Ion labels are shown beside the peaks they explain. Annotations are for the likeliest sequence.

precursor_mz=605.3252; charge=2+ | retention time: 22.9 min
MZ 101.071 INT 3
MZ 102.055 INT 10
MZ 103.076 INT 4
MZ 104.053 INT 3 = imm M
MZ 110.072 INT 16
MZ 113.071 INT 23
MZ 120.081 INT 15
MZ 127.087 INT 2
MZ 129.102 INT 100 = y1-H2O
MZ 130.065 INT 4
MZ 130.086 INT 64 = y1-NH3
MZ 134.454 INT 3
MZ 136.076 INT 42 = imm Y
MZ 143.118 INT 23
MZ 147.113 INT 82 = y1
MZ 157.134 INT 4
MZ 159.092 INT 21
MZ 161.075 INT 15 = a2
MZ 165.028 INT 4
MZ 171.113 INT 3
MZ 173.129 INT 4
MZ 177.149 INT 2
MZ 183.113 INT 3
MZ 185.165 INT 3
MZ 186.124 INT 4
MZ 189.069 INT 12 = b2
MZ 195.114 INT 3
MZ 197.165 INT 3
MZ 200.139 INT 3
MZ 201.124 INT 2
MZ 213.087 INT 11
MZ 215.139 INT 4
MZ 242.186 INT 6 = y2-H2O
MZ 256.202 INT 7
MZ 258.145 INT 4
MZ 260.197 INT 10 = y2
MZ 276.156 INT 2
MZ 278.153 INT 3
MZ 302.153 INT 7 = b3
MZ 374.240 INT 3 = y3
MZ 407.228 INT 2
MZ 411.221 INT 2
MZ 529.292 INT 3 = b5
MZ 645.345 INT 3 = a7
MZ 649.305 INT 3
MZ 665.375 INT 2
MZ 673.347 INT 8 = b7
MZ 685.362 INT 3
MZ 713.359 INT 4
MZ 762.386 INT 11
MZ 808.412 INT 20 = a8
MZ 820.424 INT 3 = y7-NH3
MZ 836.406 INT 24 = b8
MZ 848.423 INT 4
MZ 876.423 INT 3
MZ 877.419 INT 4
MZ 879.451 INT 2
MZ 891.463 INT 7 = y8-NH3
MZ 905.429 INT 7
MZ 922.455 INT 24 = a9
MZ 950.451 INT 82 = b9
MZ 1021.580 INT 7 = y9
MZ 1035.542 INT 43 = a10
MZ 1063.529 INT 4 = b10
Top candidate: GMLARGSYNIK
Estimated confidence: 0.99
PTMs: none
Elemental formula: C52H88N16O15S
Mass error: +1.9 ppm
Matched intensity: 70%
Protein: Rho GDP-dissociation inhibitor 1 (Arhgdia, Q99PT1)
Position in protein: 168-178
Organism: Mus musculus
Observed mass: 1208.636 Da
Order taken from the database: G1-M2, A4-R5, G6-S7

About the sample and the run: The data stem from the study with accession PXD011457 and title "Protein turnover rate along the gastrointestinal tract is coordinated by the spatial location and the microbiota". Biological source: Mus musculus. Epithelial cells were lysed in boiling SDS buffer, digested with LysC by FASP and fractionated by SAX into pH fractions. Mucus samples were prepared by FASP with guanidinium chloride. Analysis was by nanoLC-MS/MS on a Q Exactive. Sample details: fraction: SAX fraction pH 3. Fragment ions were generated by HCD.